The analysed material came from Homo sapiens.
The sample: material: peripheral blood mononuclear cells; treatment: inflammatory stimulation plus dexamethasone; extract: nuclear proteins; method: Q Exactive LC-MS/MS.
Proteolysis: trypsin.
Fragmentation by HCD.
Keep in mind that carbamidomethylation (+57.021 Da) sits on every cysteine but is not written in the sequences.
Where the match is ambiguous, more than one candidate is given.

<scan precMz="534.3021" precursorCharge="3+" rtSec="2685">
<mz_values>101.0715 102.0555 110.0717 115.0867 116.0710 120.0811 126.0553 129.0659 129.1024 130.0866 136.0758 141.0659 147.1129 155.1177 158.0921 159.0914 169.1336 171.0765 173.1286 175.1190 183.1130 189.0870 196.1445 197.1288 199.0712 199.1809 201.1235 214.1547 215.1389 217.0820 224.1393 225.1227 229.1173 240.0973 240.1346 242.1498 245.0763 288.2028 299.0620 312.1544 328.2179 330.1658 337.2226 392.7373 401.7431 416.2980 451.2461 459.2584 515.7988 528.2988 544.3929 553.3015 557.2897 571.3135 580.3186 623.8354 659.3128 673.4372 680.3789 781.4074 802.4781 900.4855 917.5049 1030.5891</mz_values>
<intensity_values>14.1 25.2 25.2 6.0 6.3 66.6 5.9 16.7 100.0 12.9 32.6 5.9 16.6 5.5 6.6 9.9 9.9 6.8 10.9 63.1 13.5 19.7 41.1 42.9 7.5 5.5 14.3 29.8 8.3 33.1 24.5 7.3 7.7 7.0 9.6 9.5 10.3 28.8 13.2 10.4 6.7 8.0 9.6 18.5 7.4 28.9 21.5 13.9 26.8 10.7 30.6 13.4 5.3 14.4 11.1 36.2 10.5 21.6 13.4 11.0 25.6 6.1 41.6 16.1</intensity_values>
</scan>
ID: QLLSELDEEKKIR
Estimated probability: 99%
Formula: C69H121N19O24; Matched intensity: 59%; Cleavages seen: 11 of 12; From protein: SH3 domain-containing kinase-binding protein 1 (SH3KBP1, Q96B97); Residues: 636-648; Taxon: Homo sapiens; Residues the ladder does not order: Q1-L2
What each peak is: {"a(1)": 101.07, "imm E": 102.06, "y(1)-NH3": 158.09, "internal LS-CO": 173.13, "y(1)": 175.12, "internal LS-H2O": 183.11, "internal SE-CO": 189.09, "internal SE-H2O": 199.07, "internal LS": 201.12, "a(2)": 214.15, "internal SE": 217.08, "b(2)-H2O": 224.14, "b(2)-NH3": 225.12, "internal LD": 229.12, "b(2)": 242.15, "internal DE": 245.08, "y(2)": 288.20, "internal LSE-H2O": 312.15, "y(5)-H2O^2": 328.22, "internal LSE": 330.17, "y(5)^2": 337.22, "y(6)-H2O^2": 392.74, "y(6)^2": 401.74, "y(3)": 416.30, "y(7)^2": 459.26, "y(8)^2": 515.80, "precursor-H2O^3": 528.30, "y(4)": 544.39, "b(5)-H2O": 553.30, "b(5)": 571.31, "y(9)^2": 580.32, "y(10)^2": 623.84, "y(5)": 673.44, "y(11)^2": 680.38, "b(7)-H2O": 781.41, "y(6)": 802.48, "y(7)-NH3": 900.49, "y(7)": 917.50, "y(8)": 1030.59}